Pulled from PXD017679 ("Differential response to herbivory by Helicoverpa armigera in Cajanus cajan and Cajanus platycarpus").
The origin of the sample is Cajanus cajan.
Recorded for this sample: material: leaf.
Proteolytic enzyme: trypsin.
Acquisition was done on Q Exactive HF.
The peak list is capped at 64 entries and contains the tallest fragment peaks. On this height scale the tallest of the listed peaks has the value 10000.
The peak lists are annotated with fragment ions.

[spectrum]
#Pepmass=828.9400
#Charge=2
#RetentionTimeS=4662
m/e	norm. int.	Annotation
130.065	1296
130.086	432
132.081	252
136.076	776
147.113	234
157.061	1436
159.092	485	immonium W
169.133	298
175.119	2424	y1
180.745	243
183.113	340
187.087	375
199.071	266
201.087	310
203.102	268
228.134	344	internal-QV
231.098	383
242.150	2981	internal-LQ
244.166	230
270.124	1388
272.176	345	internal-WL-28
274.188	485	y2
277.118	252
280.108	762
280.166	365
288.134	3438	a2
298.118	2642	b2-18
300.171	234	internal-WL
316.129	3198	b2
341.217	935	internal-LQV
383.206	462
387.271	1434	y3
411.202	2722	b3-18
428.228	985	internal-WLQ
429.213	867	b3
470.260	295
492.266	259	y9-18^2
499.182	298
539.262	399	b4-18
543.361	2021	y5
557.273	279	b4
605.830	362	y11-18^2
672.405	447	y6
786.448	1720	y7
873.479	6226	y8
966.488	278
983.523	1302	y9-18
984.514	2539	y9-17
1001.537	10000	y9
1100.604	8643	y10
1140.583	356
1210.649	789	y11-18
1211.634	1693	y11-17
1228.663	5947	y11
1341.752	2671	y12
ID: EWLQVQSNEGVLVR (very strong)
Modified residues: none | Formula: C73H117N21O23 | Calculated mass: 1655.8631 Da | Mass error: +1.4 ppm | Explained intensity: 86% | Bonds covered: 11 of 13 | Protein: Protease Do-like 2, chloroplastic (KK1_010768, A0A151TWT3) | Location: 334-347 | Protein's organism: Cajanus cajan | Precursor neutral mass: 1655.865 Da | Stretches of unproven order: E1-W2, G10-V11